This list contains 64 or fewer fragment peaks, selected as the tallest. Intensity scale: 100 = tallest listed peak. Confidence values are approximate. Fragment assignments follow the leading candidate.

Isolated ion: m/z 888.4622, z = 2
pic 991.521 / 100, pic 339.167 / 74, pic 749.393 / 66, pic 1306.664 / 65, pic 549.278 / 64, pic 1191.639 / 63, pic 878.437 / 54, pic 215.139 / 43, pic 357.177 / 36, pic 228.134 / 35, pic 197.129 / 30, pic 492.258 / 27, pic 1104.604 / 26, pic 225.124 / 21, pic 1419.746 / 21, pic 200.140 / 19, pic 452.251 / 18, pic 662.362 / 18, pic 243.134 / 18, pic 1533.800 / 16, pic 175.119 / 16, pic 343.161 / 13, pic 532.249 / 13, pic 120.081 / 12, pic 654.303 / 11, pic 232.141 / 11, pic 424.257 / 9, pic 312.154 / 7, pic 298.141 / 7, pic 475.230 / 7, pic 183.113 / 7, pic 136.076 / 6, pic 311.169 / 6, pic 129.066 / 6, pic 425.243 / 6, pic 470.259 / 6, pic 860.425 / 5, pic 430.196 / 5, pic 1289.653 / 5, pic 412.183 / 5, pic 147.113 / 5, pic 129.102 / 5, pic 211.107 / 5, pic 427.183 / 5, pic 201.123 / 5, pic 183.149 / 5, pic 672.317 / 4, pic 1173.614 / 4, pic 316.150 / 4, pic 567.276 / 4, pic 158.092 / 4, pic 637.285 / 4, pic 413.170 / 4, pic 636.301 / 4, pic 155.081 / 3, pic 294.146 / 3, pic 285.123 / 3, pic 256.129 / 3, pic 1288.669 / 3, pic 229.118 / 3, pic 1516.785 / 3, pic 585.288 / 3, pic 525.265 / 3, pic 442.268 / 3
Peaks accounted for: {"136.076": "immonium Y", "155.081": "GP internal", "158.092": "y1-NH3", "175.119": "y1", "183.113": "SI-H2O internal", "200.140": "IN-CO internal", "201.123": "SI internal", "215.139": "a2", "225.124": "b2-H2O", "228.134": "IN internal", "229.118": "LD internal", "232.141": "y2", "243.134": "b2", "298.141": "LDS-H2O internal", "316.150": "LDS internal", "339.167": "b3-H2O", "343.161": "NLD internal", "357.177": "b3", "430.196": "NLDS internal", "442.268": "a4", "452.251": "b4-H2O", "470.259": "b4", "475.230": "y4-NH3", "492.258": "y4", "532.249": "y5-NH3", "549.278": "y5", "567.276": "b5-H2O", "585.288": "b5", "654.303": "b6-H2O", "662.362": "y6", "672.317": "b6", "749.393": "y7", "860.425": "y8-H2O", "878.437": "y8", "991.521": "y9", "1104.604": "y10", "1191.639": "y11", "1306.664": "y12", "1419.746": "y13", "1533.800": "y14"}
Proposed peptide: EINLDSILESLGPYGR (prob. 99%)
Molecular formula: C78H126N20O27
Monoisotopic mass: 1774.9101 Da
Precursor mass error: -0.2 ppm
Matched intensity: 86%
Bonds covered: 13 of 15
Observed mass: 1774.910 Da

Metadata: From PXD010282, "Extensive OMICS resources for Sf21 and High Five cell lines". The study's record names Spodoptera frugiperda and Trichoplusia ni. Conditions of this sample: strain: Sf21; material: cells; extract: tryptic peptides, high pH reversed-phase prefractionated; method: MaxQuant Andromeda peak list, HCD FTMS. The protease used was trypsin. Processing: isotope clusters collapsed and converted to charge 1; other peaks left as measured.